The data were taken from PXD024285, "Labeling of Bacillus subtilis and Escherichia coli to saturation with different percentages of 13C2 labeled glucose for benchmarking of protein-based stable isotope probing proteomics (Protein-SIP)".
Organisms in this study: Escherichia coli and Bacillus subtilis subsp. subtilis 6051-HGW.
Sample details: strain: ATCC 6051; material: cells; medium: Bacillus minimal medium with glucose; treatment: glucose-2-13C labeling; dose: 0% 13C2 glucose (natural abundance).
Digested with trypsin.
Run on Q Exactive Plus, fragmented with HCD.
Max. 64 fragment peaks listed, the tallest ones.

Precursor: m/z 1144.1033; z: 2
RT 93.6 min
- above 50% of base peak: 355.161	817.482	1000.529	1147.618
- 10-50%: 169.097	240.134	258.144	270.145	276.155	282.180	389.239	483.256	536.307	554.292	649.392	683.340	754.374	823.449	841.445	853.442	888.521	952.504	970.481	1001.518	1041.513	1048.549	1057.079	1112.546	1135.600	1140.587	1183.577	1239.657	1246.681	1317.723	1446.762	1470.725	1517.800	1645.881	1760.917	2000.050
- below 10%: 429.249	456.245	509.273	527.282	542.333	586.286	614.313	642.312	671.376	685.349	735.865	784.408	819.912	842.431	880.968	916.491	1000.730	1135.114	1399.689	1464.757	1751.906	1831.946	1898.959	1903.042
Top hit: SSIPAADKAEAVVC(+57.02)APALFLEK 99%
Modified residues: carbamidomethylation on C14 | Chemical formula: C102H167N25O32S | Precursor error: -0.4 ppm | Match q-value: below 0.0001 | Organism: Bacillus subtilis | Neutral mass: 2286.192 Da
Identified fragments: 169.097 [PA internal]; 240.134 [PAA internal]; 258.144 [y(2)-H2O]; 270.145 [b(3)-H2O]; 276.155 [y(2)]; 282.180 [IPA internal]; 355.161 [PAAD internal]; 389.239 [y(3)]; 429.249 [PALF internal]; 456.245 [b(5)]; 483.256 [PAADK internal]; 509.273 [b(6)-H2O]; 527.282 [b(6)]; 536.307 [y(4)]; 542.333 [PALFL internal]; 554.292 [PAADKA internal]; 614.313 [a(7)]; 642.312 [b(7)]; 649.392 [y(5)]; 671.376 [PALFLE internal]; 735.865 [b(15)++]; 817.482 [y(7)]; 819.912 [b(17)++]; 823.449 [y(15)++]; 841.445 [b(9)]; 880.968 [y(16)++]; 888.521 [y(8)]; 916.491 [y(17)++]; 970.481 [b(10)]; 1000.529 [y(19)++]; 1041.513 [b(11)]; 1048.549 [y(9)]; 1057.079 [y(20)++]; 1135.600 [p-NH3++]; 1140.587 [b(12)]; 1147.618 [y(10)]; 1239.657 [b(13)]; 1246.681 [y(11)]; 1317.723 [y(12)]; 1399.689 [b(14)]; 1446.762 [y(13)]; 1470.725 [b(15)]; 1517.800 [y(14)]; 1645.881 [y(15)]; 1751.906 [b(18)]; 1760.917 [y(16)]; 1831.946 [y(17)]; 1898.959 [b(19)]; 2000.050 [y(19)]